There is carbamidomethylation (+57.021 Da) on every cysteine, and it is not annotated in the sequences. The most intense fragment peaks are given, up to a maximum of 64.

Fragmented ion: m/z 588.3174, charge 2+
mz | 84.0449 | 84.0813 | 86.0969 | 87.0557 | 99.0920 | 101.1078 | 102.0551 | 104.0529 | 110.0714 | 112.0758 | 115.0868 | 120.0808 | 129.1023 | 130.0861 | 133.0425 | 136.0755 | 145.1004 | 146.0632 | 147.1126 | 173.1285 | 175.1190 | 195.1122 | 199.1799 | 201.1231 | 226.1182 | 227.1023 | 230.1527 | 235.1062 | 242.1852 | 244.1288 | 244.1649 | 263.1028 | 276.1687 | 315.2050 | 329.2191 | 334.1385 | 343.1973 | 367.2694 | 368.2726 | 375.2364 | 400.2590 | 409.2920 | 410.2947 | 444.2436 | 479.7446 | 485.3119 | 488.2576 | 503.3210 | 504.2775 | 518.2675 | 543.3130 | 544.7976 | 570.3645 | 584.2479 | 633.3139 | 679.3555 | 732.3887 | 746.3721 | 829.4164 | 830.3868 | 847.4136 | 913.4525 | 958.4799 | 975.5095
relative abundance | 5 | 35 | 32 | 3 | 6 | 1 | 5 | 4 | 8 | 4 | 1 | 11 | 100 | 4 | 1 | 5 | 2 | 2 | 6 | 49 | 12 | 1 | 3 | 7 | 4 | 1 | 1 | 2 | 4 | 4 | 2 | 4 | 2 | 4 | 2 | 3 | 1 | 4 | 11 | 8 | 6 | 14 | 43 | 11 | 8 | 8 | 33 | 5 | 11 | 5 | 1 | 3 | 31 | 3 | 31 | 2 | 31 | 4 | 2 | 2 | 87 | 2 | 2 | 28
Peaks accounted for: {"175.1190": "y1+", "375.2364": "y3+", "504.2775": "y4+", "633.3139": "y5+", "732.3887": "y6+", "847.4136": "y7+", "975.5095": "y8+", "488.2576": "y8++", "544.7976": "y9++", "201.1231": "b2+", "329.2191": "b3+", "444.2436": "b4+", "543.3130": "b5+", "830.3868": "y7-NH3+", "958.4799": "y8-NH3+", "479.7446": "y8-NH3++", "173.1285": "a2+", "242.1852": "int. LK", "244.1288": "int. KD", "343.1973": "int. KDV", "84.0449": "imm(E-H2O)", "84.0813": "imm(K-NH3)", "86.0969": "imm(L/I)", "101.1078": "imm(K)", "102.0551": "imm(E)"}
Potential peptides:
1) SLKDVEESIR [0.99]
Elemental formula: C49H86N14O19
Calculated monoisotopic mass: 1174.6194 Da
Precursor mass error: +0.7 ppm
Explained intensity: 56%
Bond coverage: 8 of 9
Order not fixed by the main ion series: S8-I9

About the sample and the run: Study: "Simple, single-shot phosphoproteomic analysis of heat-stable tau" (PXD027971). The study's record names Macaca mulatta and Rattus norvegicus. Recorded for this sample: material: dorsolateral prefrontal cortex; time: 19.5 years of age; age group: aged, low tau phosphorylation; extract: heat-stable fraction, total lysate (unenriched). Protein cleavage by trypsin. Mass spectrometer: Q Exactive.